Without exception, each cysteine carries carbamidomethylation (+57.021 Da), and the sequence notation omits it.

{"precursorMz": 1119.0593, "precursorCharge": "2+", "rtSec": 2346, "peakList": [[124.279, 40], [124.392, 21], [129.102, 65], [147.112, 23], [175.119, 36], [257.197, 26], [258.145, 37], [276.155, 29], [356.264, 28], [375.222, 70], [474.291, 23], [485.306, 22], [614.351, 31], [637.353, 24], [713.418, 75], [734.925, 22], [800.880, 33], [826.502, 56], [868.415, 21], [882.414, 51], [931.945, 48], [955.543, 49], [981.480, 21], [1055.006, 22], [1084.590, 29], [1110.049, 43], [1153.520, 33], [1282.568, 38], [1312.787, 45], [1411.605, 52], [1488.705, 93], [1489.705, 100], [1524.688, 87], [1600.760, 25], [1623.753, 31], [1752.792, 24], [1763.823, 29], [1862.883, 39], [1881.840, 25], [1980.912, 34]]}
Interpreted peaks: 1524.69 -> y12, 713.42 -> b6, 375.22 -> y3, 129.10 -> y1-H2O, 826.50 -> b7, 1411.61 -> y11, 882.41 -> b14 2+, 955.54 -> b8, 931.95 -> b15 2+, 1110.05 -> prec-H2O 2+, 1862.88 -> b15, 1282.57 -> y10, 258.15 -> y2-H2O, 1980.91 -> y16, 800.88 -> b13 2+, 1153.52 -> y9, 1623.75 -> y13, 614.35 -> b5, 1763.82 -> b14, 276.16 -> y2, 1084.59 -> b9, 356.26 -> b3, 257.20 -> b2, 1600.76 -> b13, 1881.84 -> y15, 1752.79 -> y14, 637.35 -> y5, 147.11 -> y1, 474.29 -> y4, 1055.01 -> y17 2+, 485.31 -> b4, 981.48 -> b16 2+
Best hit: KKVEEVLEEEEEEYVVEK
How sure: near certain
Mods: none
Precursor mass error: +1.9 ppm
Intensity explained: 76%
Backbone bonds with an ion: 14 of 17
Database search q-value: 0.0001
Residues the ladder does not order: none

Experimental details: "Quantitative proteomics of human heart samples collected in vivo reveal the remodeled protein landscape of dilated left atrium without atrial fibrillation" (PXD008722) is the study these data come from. The sample is from Homo sapiens. Conditions of this sample: material: right atrium biopsy; clinical group: mitral valve regurgitation; fraction: 5. For digestion, trypsin was used. Setup: Q Exactive, HCD.